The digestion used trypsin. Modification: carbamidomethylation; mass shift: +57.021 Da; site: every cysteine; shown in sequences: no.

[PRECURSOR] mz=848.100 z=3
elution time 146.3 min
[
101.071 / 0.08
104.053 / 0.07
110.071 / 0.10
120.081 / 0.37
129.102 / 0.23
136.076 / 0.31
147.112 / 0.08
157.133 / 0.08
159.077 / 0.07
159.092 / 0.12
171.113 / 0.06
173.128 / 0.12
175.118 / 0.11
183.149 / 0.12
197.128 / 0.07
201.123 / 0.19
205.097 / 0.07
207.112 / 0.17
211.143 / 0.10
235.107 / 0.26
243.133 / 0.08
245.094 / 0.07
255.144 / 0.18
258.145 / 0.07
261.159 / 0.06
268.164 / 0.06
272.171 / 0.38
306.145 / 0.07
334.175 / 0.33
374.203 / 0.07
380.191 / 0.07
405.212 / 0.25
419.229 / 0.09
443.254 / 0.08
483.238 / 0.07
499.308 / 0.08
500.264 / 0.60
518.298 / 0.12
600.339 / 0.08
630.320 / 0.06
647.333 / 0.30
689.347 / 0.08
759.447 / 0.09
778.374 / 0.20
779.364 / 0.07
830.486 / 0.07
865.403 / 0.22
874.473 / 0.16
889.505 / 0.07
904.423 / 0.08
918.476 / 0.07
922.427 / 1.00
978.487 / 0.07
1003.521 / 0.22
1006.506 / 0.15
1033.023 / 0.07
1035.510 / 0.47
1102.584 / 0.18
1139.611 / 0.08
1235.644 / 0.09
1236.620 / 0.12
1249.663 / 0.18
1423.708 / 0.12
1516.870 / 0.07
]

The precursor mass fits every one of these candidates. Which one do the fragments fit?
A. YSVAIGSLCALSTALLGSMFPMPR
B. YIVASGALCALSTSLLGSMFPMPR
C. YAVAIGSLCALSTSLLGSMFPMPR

C

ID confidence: 0.99
Fragment ions: y_1 = 175.118 | y_2 = 272.171 | y_4 = 500.264 | y_5 = 647.333 | y_6 = 778.374 | y_7 = 865.403 | y_8 = 922.427 | y_9 = 1035.510 | y_13 = 1423.708 | b_2 = 235.107 | b_3 = 334.175 | b_4 = 405.212 | b_5 = 518.298 | b_10 = 1006.506 | y_2-NH3 = 255.144 | y_4-NH3 = 483.238 | y_8-H2O = 904.423 | a_2 = 207.112 | internal AV = 171.113 | internal SL-CO = 173.128 | internal SL = 201.123 | internal IGS = 258.145 | imm. M = 104.053 | imm. F = 120.081 | imm. Y = 136.076